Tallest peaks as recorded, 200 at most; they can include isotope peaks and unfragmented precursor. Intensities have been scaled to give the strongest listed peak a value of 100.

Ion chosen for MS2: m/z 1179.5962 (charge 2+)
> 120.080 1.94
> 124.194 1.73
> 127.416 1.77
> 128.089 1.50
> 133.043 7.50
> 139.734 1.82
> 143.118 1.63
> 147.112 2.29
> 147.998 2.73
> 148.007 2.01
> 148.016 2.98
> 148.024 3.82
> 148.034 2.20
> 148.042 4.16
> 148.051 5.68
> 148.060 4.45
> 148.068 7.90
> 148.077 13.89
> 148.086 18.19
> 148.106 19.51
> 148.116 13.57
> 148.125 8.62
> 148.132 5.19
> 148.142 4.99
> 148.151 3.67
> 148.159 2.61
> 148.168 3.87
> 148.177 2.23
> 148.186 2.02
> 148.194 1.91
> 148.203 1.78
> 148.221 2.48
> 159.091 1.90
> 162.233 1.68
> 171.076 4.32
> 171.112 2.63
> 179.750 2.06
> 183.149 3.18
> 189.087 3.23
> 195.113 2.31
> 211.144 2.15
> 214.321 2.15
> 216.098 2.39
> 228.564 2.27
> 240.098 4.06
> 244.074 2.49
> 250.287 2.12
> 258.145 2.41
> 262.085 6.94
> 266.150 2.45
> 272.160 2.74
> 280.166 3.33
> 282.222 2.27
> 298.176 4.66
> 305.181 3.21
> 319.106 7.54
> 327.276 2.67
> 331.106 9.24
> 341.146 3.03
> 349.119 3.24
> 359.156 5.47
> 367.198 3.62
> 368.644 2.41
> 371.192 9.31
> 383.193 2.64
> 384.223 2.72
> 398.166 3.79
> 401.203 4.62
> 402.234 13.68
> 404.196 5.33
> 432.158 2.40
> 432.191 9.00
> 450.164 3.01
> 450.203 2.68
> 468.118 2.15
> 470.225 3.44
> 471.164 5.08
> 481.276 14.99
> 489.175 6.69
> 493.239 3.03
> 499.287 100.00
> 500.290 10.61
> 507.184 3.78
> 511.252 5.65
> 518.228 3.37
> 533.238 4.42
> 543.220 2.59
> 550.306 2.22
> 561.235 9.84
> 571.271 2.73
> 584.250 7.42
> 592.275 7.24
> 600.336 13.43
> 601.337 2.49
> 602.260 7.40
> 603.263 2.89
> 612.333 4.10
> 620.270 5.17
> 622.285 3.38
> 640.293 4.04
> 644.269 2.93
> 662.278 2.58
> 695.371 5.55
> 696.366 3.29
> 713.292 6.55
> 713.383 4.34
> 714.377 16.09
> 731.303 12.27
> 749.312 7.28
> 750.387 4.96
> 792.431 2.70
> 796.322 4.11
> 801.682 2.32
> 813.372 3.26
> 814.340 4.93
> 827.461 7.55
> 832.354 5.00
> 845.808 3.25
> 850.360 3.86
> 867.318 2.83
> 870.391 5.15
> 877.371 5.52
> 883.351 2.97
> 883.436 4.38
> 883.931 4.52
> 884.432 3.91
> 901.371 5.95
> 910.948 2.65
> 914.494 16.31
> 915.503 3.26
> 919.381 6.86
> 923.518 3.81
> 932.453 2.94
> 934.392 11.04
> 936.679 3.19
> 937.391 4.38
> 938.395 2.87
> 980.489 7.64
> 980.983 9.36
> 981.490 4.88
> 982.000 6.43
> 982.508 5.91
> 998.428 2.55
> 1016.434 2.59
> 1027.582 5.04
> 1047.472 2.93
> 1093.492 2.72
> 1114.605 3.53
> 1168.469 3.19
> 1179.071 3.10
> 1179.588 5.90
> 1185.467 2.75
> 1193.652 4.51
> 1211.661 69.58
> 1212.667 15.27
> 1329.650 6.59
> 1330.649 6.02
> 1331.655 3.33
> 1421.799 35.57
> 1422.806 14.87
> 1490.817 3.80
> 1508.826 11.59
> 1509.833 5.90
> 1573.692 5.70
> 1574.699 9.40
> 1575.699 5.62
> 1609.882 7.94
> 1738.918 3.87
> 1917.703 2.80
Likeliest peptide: STC(+57.02)TGLETSPIPSLSINTPPGTK 99%
Chemical formula: C100H168N26O37S
Calculated monoisotopic mass: 2357.1784 Da
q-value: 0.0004
Neutral mass: 2357.178 Da
Residues whose order the peaks leave open: S1-T2, P10-I11, G21-T22
Peak annotations: 147.112 (y1+ +K) | 305.181 (y3+ +GT) | 402.234 (y4+ +P) | 499.287 (y5+ +P) | 600.336 (y6+ +T) | 714.377 (y7+ +N) | 827.461 (y8+ +I) | 914.494 (y9+ +S) | 1027.582 (y10+ +L) | 1114.605 (y11+ +S) | 1211.661 (y12+ +P) | 1421.799 (y14+ +PI) | 1508.826 (y15+ +S) | 1609.882 (y16+ +T) | 1738.918 (y17+ +E) | 189.087 (b2+ +ST) | 349.119 (b3+ +C(+57.02)) | 450.164 (b4+ +T) | 507.184 (b5+ +G) | 620.270 (b6+ +L) | 749.312 (b7+ +E) | 850.360 (b8+ +T) | 937.391 (b9+ +S) | 384.223 (y4-H2O+) | 481.276 (y5-H2O+) | 696.366 (y7-H2O+) | 1193.652 (y12-H2O+) | 1490.817 (y15-H2O+) | 171.076 (b2-H2O+) | 331.106 (b3-H2O+) | 432.158 (b4-H2O+) | 489.175 (b5-H2O+) | 602.260 (b6-H2O+) | 731.303 (b7-H2O+) | 832.354 (b8-H2O+) | 919.381 (b9-H2O+) | 1016.434 (b10-H2O+) | 592.275 (a6+) | 1179.588 (precursor++) | 143.118 (internal GL-CO) | 171.112 (internal GL) | 183.149 (internal PI-CO) | 195.113 (internal PP) | 211.144 (internal PI) | 216.098 (internal NT) | 244.074 (internal TC(+57.02)-H2O) | 262.085 (internal TC(+57.02)) | 272.160 (internal TGL) | 280.166 (internal SPI-H2O) | 298.176 (internal SPI) | 319.106 (internal C(+57.02)TG) | 401.203 (internal TGLE) | 432.191 (internal C(+57.02)TGL) | 612.333 (internal PSLSIN) | 133.043 (imm(C(cam))) | 500.290 (y5+ isotope) | 601.337 (y6+ isotope) | 603.263 (b6-H2O+ isotope) | 915.503 (y9+ isotope) | 938.395 (b9+ isotope) | 1212.667 (y12+ isotope) | 1422.806 (y14+ isotope) | 1509.833 (y15+ isotope)

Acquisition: Peptides were produced with trypsin as the protease. Recorded on Orbitrap Fusion.